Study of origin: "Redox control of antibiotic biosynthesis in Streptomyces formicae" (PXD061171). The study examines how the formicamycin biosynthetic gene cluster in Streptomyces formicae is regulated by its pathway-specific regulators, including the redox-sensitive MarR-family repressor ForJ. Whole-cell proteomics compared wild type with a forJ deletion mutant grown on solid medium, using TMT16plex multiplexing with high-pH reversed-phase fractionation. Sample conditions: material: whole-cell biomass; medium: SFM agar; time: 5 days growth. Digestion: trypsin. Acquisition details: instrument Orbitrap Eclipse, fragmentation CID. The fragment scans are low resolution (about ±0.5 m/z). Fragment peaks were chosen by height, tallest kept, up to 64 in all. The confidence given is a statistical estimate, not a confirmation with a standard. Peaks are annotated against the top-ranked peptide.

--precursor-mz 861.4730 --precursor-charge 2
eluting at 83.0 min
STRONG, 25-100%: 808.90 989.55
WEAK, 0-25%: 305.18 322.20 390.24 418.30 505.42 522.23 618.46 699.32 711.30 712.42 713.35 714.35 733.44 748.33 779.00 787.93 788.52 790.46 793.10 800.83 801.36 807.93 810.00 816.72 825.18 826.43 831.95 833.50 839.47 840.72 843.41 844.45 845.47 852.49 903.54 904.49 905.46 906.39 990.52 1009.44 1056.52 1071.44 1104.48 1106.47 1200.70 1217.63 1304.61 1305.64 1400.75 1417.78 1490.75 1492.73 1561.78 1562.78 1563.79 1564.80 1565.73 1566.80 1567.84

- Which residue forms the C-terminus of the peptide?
  The residue is phenylalanine (F).

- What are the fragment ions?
  - 322.20: y2
- 522.23: y4
- 989.55: y9
- 1104.48: y10
- 1217.63: y11
- 1304.61: y12
- 418.30: b1
- 733.44: b4
- 790.46: b5
- 1200.70: b9
- 1400.75: b11
- 779.00: b12 2+
- 390.24: a1
- 833.50: a6
- 852.49: precursor-H2O 2+
- 990.52: y9 13C
- 1305.64: y12 13C

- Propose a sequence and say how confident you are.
  [TMTpro]-ISLDGAPIEAERF (prob. 0.99)

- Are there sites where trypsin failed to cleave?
  1 missed, following R12.

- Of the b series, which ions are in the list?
  b1, b4, b5, b9, b11 and b12.